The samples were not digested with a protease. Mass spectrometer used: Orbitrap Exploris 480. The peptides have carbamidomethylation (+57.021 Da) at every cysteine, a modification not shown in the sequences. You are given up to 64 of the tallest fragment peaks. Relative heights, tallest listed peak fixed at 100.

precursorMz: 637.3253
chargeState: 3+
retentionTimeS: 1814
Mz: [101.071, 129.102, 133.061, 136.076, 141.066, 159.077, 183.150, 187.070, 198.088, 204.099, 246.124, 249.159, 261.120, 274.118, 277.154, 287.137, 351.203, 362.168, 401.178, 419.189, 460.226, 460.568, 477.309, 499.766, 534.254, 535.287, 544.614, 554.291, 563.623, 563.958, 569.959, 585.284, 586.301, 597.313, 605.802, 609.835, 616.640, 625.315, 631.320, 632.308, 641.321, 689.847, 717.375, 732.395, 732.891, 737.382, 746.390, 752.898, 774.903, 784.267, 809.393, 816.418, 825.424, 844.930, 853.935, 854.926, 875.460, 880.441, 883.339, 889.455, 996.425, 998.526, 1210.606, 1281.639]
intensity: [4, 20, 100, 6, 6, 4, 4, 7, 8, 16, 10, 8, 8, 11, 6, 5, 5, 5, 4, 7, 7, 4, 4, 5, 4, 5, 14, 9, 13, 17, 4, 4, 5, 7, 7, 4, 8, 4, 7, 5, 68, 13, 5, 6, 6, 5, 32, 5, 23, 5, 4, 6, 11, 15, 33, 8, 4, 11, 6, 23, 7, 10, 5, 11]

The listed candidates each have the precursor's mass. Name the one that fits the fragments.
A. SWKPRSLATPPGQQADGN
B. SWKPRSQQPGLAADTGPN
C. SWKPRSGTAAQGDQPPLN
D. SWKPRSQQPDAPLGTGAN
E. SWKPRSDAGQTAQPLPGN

The answer is D.

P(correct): 99%
Marked peaks:
y1 133.06
b11(2+) 641.32
b16(2+) 853.94
b13(2+) 746.39
b17(2+) 889.46
b14(2+) 774.90
y2 204.10
b16-H2O(2+) 844.93
b12(2+) 689.85
b15(2+) 825.42
b11 1281.64
b17-H2O(2+) 880.44
b2 274.12
a2 246.12
b8 998.53
y3 261.12
y2-NH3 187.07
y5 419.19
precursor-H2O(3+) 631.32
PRSQQ internal 597.31
b10(2+) 605.80
b15-H2O(2+) 816.42
GT-H2O internal 141.07
y4 362.17
b13-H2O(2+) 737.38
GTGA internal 287.14
b10 1210.61
b8(2+) 499.77
imm. Q 101.07
GT internal 159.08
y5-H2O 401.18